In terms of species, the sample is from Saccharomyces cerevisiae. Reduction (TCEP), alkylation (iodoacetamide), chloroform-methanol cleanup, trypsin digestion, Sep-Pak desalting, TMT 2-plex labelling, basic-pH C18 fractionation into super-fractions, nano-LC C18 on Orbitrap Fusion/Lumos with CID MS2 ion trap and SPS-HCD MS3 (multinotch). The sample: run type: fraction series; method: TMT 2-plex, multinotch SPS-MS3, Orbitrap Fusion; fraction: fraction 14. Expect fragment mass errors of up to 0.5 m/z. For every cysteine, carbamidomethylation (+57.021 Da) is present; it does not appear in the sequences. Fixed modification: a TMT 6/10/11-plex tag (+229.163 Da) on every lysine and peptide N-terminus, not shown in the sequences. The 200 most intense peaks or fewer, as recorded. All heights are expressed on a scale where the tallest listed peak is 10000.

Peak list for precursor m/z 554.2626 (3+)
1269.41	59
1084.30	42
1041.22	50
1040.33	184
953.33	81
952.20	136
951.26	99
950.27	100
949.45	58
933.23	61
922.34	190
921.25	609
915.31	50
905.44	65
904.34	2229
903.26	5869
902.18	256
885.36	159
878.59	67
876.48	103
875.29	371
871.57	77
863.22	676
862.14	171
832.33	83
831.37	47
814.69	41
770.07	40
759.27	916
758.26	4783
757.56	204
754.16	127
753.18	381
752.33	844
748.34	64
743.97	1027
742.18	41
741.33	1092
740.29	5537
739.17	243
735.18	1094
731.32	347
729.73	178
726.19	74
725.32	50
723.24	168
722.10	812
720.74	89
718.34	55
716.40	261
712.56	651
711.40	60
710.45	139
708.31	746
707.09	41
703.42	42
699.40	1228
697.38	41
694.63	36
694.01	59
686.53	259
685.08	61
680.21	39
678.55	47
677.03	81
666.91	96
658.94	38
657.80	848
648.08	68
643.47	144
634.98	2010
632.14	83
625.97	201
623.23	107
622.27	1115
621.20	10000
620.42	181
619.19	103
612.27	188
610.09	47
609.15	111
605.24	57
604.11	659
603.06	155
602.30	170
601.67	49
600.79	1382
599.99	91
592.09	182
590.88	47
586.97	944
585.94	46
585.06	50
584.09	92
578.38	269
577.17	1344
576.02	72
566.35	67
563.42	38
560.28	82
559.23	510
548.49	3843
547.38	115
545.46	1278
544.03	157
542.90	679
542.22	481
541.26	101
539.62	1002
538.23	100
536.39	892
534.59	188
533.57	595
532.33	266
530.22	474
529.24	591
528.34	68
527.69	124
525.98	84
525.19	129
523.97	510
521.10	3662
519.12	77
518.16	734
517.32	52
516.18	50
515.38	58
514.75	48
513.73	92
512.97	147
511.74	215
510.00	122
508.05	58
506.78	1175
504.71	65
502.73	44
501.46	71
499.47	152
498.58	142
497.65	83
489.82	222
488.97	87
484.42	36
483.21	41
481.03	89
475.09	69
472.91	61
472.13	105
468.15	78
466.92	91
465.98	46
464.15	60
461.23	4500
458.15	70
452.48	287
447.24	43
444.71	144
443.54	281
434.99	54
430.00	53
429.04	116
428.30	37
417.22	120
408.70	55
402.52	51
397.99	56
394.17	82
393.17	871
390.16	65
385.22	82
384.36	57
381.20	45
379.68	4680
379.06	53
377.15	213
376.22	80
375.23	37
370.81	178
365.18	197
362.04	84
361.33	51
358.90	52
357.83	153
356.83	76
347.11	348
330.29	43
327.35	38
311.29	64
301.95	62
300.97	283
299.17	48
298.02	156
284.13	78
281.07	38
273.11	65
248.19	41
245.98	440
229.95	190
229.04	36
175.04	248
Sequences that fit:
1. YPSYYHCNTAR - 0.99
Mods: only the fixed ones
Chemical formula: C71[13C]4H106N19[15N]O21S
Calculated monoisotopic mass: 1659.7667 Da
Intensity explained: 68%
Source protein: Heat shock protein 42 (HSP42, Q12329)
Organism: Saccharomyces cerevisiae
Observed mass: 1659.766 Da
Matched peaks:
m/z 175.04: y1
m/z 347.11: y3
m/z 621.20: y5
m/z 758.26: y6
m/z 379.68: y6++
m/z 921.25: y7
m/z 542.90: y8++
m/z 634.98: y10++
m/z 393.17: b1
m/z 740.29: b4
m/z 903.26: b5
m/z 521.10: b6++
m/z 600.79: b7++
m/z 657.80: b8++
m/z 708.31: b9++
m/z 743.97: b10++
m/z 559.23: b3-H2O
m/z 511.74: b6-H2O++
m/z 699.40: b9-H2O++
m/z 461.23: y4 or y7++
m/z 577.17: b3 or y9-H2O++
m/z 735.18: b10-H2O++ or b10-NH3++
m/z 548.49: precursor-H2O+++
m/z 394.17: b1 iso1
m/z 560.28: b3-H2O iso1
m/z 622.27: y5 iso1
m/z 741.33: b4 iso1
m/z 759.27: y6 iso1
m/z 904.34: b5 iso1
m/z 922.34: y7 iso1